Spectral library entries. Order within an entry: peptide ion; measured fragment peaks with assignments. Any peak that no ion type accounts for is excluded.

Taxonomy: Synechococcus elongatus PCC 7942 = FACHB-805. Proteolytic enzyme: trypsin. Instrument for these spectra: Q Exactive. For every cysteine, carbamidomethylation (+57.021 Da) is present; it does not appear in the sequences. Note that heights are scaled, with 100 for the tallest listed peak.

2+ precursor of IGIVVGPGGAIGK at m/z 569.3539
127.087 5 int GP-CO
129.102 16 y1-H2O
130.086 5 y1-NH3
143.118 14 a2
147.113 6 y1
155.081 6 int GP
171.113 49 b2
171.149 17 int VV-CO
185.165 33 int IV-CO
186.124 5 y2-H2O
187.107 2 y2-NH3
199.144 10 int VV
204.134 24 y2
212.103 13 int GPG
213.160 22 int IV
242.149 4 int GAI
256.165 3 int VVG
256.202 6 a3
269.124 4 int GPGG
270.181 40 int GIV
283.140 29 int PGGA
284.197 69 b3
299.171 3 int GGAI
299.207 3 y3-H2O
300.178 3 y7++
317.218 27 y3
328.689 3 y8++
355.270 22 a4
369.250 15 int GIVV
383.265 15 b4
388.255 9 y4
396.224 13 int PGGAI
445.277 9 y5
453.245 27 int PGGAIG
502.297 5 y6
599.351 46 y7
656.372 100 y8
755.440 57 y9
854.508 25 y10
1024.612 7 y12
Posterior probability: 0.99

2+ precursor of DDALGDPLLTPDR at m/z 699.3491
157.134 9 int AL-CO
159.076 4 int DA-CO
171.113 3 int LG
175.119 35 y1
183.149 14 int PL-CO
185.128 8 int AL
187.071 3 int DA
203.066 13 a2
211.144 16 int PL
213.087 3 int DP
231.061 69 b2
270.108 3 int GDP
274.103 12 a3
284.087 4 b3-H2O
286.139 7 int LGD
302.098 60 b3
324.228 4 int PLL
326.170 3 int DPL
357.176 4 int DALG
370.173 8 y3-NH3
387.199 20 y3
406.237 4 y7++
415.182 4 b4
425.275 4 int PLLT
471.220 3 y4-NH3
488.246 23 y4
601.331 12 y5
714.412 4 y6
793.454 3 y7-H2O
794.441 3 y7-NH3
811.466 100 y7
926.490 3 y8
983.514 22 y9
1096.599 5 y10
Posterior probability: 0.99

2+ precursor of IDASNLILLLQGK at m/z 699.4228
101.071 33 imm. Q
129.102 12 y1-H2O
130.086 10 y1-NH3
147.113 16 y1
159.076 13 int AS
186.123 9 y2-H2O
187.071 10 int DA
199.180 18 int LI-CO
201.123 35 a2
202.082 11 int SN
204.134 38 y2
227.175 39 int LI
228.134 14 int NL
229.118 100 b2
242.150 21 int LQ
273.119 15 int ASN
299.171 24 int LQG
300.156 20 b3
314.183 22 y3-H2O
315.166 50 y3-NH3
332.193 35 y3
340.259 25 int LIL
341.217 13 int NLI
355.234 5 int LLQ
386.203 6 int ASNL
445.277 41 y4
454.301 5 int NLIL
484.203 13 b5-NH3
501.229 16 b5
541.334 10 y5-NH3
558.360 31 y5
671.446 37 y6
784.531 23 y7
Posterior probability: 0.99

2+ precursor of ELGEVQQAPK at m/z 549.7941
101.071 9 imm. Q
101.108 3 imm. K
102.055 35 a1
129.102 27 y1-H2O
130.086 8 y1-NH3
141.102 2 int AP-CO
147.113 16 y1
159.076 13 int GE-CO
169.097 4 int AP
171.112 4 int LG
187.071 72 int GE
200.103 5 int QA
215.139 100 a2
225.123 34 b2-H2O
226.155 12 y2-H2O
228.134 12 int VQ
243.134 8 b2
244.165 65 y2
257.124 10 int QQ
282.144 4 b3-H2O
286.139 8 int GEV
300.154 5 b3
315.202 23 y3
328.161 8 int QQA
339.165 4 int EVQ-H2O
356.192 8 int VQQ
357.176 3 int EVQ
411.187 12 b4-H2O
414.197 3 int GEVQ
425.249 5 y4-H2O
426.233 10 y4-NH3
443.260 12 y4
554.292 14 y5-NH3
571.319 22 y5
670.388 26 y6
799.432 4 y7
839.426 3 y8-NH3
856.451 28 y8
Posterior probability: 0.99

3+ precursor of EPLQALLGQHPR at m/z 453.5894
101.071 27 imm. Q
102.055 11 a1
110.072 41 imm. H
112.087 6 imm. R-NH3
157.133 32 int AL-CO
172.108 11 int QA-CO
175.119 35 y1
185.128 16 int AL
199.108 10 a2
199.180 24 int LL-CO
200.103 12 int QA
205.119 6 y3++
209.092 47 b2-H2O
227.175 3 int LL
242.150 22 int LQ
255.144 10 y2-NH3
272.171 65 y2
297.658 14 y5++
313.187 19 int LQA
323.146 10 int GQH
339.202 16 int PLQ
354.200 25 y6++
409.229 28 y3
410.742 13 y7++
501.781 15 y9-NH3++
521.272 9 b5-H2O
537.289 14 y4
577.284 14 y5-NH3
594.310 100 y5
690.365 5 y6-NH3
707.394 58 y6
820.477 20 y7
891.513 19 y8
1002.538 6 y9-NH3
Posterior probability: 0.99